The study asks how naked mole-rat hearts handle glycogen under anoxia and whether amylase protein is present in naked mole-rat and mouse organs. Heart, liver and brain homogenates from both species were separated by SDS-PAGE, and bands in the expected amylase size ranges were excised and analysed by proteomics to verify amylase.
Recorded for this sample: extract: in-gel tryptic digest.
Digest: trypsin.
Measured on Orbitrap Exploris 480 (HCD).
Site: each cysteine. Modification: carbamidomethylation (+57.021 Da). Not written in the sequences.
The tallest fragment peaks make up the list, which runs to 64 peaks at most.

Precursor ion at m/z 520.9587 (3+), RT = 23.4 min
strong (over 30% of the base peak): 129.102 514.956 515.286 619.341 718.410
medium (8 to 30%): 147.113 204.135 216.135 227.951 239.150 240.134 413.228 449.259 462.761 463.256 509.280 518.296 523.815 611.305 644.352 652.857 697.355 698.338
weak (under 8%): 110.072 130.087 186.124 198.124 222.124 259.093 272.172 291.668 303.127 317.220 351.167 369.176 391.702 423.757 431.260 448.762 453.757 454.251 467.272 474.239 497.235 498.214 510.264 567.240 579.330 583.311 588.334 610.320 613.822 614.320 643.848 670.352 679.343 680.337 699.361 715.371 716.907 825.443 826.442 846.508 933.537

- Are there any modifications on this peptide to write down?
  Modifications to report: none.

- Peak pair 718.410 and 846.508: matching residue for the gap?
  A gap of 128.098 fits lysine (K), residue mass 128.095.

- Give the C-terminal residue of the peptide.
  Lysine (K).

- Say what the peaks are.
  - y1-H2O, 129.10
- y1-NH3, 130.09
- y1, 147.11
- y2-H2O, 186.12
- y2, 204.14
- y4++, 216.14
- b2-H2O, 239.15
- b2-NH3, 240.13
- int(EE), 259.09
- y3, 317.22
- b3-NH3, 369.18
- b7-H2O++, 413.23
- y8++, 423.76
- y4, 431.26
- b8-H2O++, 462.76
- b8-NH3++, 463.26
- y9++, 467.27
- b4-H2O, 497.24
- prec-H2O+++, 514.96
- prec-NH3+++, 515.29
- y5, 518.30
- y10++, 523.82
- y11-H2O++, 579.33
- y11++, 588.33
- b5-H2O, 610.32
- b5-NH3, 611.31
- b11-H2O++, 613.82
- b11-NH3++, 614.32
- y6, 619.34
- y12-H2O++, 643.85
- y12-NH3++, 644.35
- y12++, 652.86
- b6-H2O, 697.36
- b6-NH3, 698.34
- b13-NH3++, 699.36
- b6, 715.37
- y13++, 716.91
- y7, 718.41
- b7-H2O, 825.44
- y8, 846.51
- y9, 933.54

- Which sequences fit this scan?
  - QKEELSKVTSNLGK (99%)

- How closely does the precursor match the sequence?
  The computed m/z is 520.9579; the error is therefore +1.5 ppm.

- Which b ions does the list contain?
  b6.

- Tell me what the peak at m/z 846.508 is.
  The peak at m/z 846.508 belongs to y8, i.e. the last 8 residues (KVTSNLGK), charge 1+.